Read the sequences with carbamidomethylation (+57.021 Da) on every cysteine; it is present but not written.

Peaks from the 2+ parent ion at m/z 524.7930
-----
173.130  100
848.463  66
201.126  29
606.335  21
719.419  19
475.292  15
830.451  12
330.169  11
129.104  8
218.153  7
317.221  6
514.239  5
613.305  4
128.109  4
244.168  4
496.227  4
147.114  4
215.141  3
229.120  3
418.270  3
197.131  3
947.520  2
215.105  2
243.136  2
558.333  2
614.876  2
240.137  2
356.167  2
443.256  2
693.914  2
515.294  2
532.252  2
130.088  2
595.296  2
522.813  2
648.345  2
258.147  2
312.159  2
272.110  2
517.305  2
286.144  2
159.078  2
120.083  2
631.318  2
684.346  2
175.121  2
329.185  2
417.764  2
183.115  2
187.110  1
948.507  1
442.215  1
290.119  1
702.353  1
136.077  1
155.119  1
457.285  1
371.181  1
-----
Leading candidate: TVELMGTVAK (secure)
Precursor error: +7.6 ppm
Backbone bonds with an ion: 8 of 9
Species: Homo sapiens
Residues whose order the peaks leave open: T1-V2
Peak annotations: 147.114 -> y1+; 218.153 -> y2+; 317.221 -> y3+; 418.270 -> y4+; 475.292 -> y5+; 606.335 -> y6+; 719.419 -> y7+; 848.463 -> y8+; 201.126 -> b2+; 330.169 -> b3+; 443.256 -> b4+; 631.318 -> b6+; 129.104 -> y1-H2O+; 130.088 -> y1-NH3+; 457.285 -> y5-H2O+; 830.451 -> y8-H2O+; 183.115 -> b2-H2O+; 312.159 -> b3-H2O+; 613.305 -> b6-H2O+; 173.130 -> a2+; 159.078 -> internal GT; 215.141 -> internal EL-CO; 229.120 -> internal VE; 240.137 -> internal GTV-H2O; 243.136 -> internal EL; 258.147 -> internal GTV; 272.110 -> internal MGT-H2O; 290.119 -> internal MGT; 329.185 -> internal GTVA

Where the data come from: Taxonomy: Homo sapiens. For these spectra the fragmentation method was HCD.